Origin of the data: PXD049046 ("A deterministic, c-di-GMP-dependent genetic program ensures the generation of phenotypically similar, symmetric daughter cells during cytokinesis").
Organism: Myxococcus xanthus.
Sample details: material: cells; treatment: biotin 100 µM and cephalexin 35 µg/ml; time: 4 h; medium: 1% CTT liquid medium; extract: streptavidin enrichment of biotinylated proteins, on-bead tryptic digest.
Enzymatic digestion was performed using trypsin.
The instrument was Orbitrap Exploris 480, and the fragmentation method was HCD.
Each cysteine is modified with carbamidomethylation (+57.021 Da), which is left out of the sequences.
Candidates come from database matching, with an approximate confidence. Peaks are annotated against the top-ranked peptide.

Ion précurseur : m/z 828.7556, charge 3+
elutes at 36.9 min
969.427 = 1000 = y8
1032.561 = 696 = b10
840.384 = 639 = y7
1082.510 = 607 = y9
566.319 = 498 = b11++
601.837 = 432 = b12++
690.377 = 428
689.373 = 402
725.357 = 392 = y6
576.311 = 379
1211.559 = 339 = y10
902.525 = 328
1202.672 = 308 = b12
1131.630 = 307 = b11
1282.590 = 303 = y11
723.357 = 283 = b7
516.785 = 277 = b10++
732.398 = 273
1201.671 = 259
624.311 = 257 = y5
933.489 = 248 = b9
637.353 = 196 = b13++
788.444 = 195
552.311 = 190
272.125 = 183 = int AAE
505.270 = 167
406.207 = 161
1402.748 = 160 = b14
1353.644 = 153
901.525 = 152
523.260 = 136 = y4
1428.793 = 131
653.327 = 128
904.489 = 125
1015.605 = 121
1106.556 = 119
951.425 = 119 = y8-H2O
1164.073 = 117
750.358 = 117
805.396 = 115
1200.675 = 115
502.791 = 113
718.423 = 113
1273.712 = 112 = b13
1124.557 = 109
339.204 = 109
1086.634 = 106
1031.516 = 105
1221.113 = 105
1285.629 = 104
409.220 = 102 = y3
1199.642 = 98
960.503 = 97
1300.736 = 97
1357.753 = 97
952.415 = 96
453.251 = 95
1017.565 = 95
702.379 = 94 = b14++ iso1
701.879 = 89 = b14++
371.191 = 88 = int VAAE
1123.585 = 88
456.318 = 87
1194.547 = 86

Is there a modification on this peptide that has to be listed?
No, nothing to report.

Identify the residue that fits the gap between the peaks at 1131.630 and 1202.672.
gap=71.042; residue=alanine (A); residue mass=71.037

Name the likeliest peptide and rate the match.
GAWISHAPLVVAAELEDTTNYAR - almost certain
Further peaks fit a co-eluting peptide: LLAGVDAILVPGGFGVR/2 at m/z 827.49, with y7 689.373, y8 788.444, y9 901.525, y12 1200.675